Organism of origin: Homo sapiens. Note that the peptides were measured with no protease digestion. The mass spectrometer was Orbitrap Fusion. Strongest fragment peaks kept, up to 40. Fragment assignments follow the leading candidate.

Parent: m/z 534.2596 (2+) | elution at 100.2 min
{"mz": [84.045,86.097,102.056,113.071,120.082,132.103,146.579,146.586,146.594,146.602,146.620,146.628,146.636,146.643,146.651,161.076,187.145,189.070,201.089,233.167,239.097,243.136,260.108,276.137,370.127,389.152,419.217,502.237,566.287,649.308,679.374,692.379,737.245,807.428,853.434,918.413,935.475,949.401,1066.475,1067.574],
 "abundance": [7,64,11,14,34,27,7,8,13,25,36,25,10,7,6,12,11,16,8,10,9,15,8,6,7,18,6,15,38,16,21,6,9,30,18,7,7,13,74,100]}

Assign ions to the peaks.
132.10 y1, 419.22 y4, 566.29 y5, 679.37 y6, 189.07 b2, 260.11 b3, 389.15 b4, 502.24 b5, 649.31 b6, 243.14 y2-H2O, 918.41 b9-H2O, 161.08 a2, 84.05 imm(E-H2O), 86.10 imm(L/I), 102.06 imm(E), 120.08 imm(F)

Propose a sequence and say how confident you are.
GMAEIFGTEL - firm, 99%

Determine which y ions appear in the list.
y1, y4, y5 and y6.

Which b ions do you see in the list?
b2, b3, b4, b5 and b6.

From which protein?
Polyribonucleotide 5'-hydroxyl-kinase Clp1 (CLP1, Q92989), residues 40 to 49.